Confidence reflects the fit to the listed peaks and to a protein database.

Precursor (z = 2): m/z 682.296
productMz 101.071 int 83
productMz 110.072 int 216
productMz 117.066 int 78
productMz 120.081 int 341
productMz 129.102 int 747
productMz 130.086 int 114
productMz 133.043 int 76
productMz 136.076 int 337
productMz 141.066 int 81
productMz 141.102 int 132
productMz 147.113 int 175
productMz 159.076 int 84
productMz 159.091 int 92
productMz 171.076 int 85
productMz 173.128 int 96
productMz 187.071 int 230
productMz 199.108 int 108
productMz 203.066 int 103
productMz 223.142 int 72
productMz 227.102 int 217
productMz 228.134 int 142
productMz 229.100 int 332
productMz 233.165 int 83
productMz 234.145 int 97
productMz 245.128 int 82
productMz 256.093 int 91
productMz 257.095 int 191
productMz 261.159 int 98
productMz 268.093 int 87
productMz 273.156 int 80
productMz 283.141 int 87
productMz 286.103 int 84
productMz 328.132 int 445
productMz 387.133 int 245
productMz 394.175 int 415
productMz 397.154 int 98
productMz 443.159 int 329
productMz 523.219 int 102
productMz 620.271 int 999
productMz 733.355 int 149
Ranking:
1) C[+39.9949]LADSTLPEC[+57.0215]SK | 75%
Neutral mass: 1362.577 Da
Identified fragments: 620.271 -> y5, 129.102 -> y1-H2O, 328.132 -> b3, 394.175 -> y3, 229.100 -> a2, 443.159 -> b4, 387.133 -> internal PEC[+57.0215], 187.071 -> internal AD, 227.102 -> internal PE, 257.095 -> b2, 147.113 -> y1, 733.355 -> y6, 130.086 -> y1-NH3, 199.108 -> internal PE-CO, 203.066 -> internal DS, 523.219 -> y4, 234.145 -> y2, 159.076 -> internal AD-CO, 133.043 -> imm(C(cam))

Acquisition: The sample analysed here came from Rattus norvegicus. The sample: method: nanoLC-MS/MS, data-dependent acquisition, label-free. The digesting enzyme was trypsin.